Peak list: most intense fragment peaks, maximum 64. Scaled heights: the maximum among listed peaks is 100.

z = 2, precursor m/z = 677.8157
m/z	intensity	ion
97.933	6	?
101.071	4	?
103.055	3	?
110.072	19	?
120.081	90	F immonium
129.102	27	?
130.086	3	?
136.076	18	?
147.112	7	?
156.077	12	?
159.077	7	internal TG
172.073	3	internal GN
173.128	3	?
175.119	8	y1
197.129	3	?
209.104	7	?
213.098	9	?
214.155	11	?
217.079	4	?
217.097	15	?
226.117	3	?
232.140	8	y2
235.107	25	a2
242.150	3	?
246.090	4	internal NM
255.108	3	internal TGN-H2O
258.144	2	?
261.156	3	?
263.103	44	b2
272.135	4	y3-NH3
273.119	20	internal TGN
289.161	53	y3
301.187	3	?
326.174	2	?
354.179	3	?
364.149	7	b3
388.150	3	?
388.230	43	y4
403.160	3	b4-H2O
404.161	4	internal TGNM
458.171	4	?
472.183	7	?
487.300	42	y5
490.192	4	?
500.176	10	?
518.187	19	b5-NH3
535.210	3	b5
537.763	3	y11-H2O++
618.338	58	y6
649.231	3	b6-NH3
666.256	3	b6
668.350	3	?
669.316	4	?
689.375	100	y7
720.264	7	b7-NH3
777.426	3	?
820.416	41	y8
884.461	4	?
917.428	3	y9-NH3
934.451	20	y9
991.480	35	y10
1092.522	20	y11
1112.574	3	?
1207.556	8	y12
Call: FDTGNMAMVVGGR
Certainty: very high, 99%
Modified residues: none | Elemental formula: C56H91N17O18S2 | Calculated monoisotopic mass: 1353.6169 Da | Backbone bonds with an ion: 12 of 12 | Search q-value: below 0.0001 | Observed mass: 1353.617 Da

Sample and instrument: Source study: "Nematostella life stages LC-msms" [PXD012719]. Derived from Nematostella vectensis. The enzyme used for digestion was trypsin. Fragment spectra were generated by HCD and measured on Q Exactive.